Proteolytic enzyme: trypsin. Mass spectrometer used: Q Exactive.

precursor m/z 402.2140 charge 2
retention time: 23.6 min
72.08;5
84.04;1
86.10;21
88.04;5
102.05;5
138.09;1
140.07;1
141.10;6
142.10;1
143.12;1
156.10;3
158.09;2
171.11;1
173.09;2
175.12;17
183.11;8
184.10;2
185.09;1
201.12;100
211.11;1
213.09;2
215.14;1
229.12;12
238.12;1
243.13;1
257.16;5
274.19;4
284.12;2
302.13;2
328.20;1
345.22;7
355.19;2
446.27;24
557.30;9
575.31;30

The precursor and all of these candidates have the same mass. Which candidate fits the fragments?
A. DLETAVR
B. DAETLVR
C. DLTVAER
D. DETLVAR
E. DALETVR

A

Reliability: 99%
Ion assignments:
| m/z | ion |
|---|---|
| 175.12 | y1 |
| 274.19 | y2 |
| 345.22 | y3 |
| 446.27 | y4 |
| 575.31 | y5 |
| 229.12 | b2 |
| 158.09 | y1-17 |
| 257.16 | y2-17 |
| 328.20 | y3-17 |
| 557.30 | y5-18 |
| 211.11 | b2-18 |
| 88.04 | a1 |
| 201.12 | a2 |
| 143.12 | internal AV-28 |
| 171.11 | internal AV |
| 173.09 | internal TA |
| 215.14 | internal LE-28 |
| 243.13 | internal LE |
| 284.12 | internal ETA-18 |
| 302.13 | internal ETA |
| 72.08 | V immonium |
| 84.04 | E-18 immonium |
| 86.10 | L/I immonium |
| 102.05 | E immonium |